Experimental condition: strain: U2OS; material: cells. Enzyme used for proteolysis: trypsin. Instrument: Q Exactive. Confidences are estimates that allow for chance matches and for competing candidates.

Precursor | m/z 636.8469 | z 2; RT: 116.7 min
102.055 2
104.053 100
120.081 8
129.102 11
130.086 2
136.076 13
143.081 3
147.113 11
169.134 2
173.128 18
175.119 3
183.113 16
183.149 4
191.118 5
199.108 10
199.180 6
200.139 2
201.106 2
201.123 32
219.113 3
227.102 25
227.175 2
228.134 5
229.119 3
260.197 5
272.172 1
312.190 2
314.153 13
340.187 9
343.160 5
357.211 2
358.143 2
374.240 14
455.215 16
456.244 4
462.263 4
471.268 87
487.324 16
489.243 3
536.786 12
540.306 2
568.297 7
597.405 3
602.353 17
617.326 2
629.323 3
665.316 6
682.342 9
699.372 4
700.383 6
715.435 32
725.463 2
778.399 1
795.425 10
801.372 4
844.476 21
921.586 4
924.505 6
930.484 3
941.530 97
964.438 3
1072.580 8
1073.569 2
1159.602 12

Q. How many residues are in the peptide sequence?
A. Number of residues: 11.

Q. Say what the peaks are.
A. immonium E (102.055); immonium M (104.053); y1-H2O (129.102); y1-NH3 (130.086); y1 (147.113); a2 (173.128); b2-H2O (183.113); int PE-CO (199.108); int LN-CO (200.139); b2 (201.123); int PE (227.102); int LN (228.134); int ID (229.119); y2 (260.197); b3-H2O (314.153); int PEI (340.187); int DLN (343.160); y3-NH3 (357.211); int MPE (358.143); y3 (374.240); int PEID (455.215); int IDLN (456.244); y8-H2O^2 (462.263); y8^2 (471.268); y4 (487.324); y9^2 (536.786); int PEIDL (568.297); y5 (602.353); int PEIDLN (682.342); y6 (715.435); y7 (844.476); y8-NH3 (924.505); y8 (941.530); y9 (1072.580); y10 (1159.602)

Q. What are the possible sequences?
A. ISMPEIDLNLK
Match probability: 0.99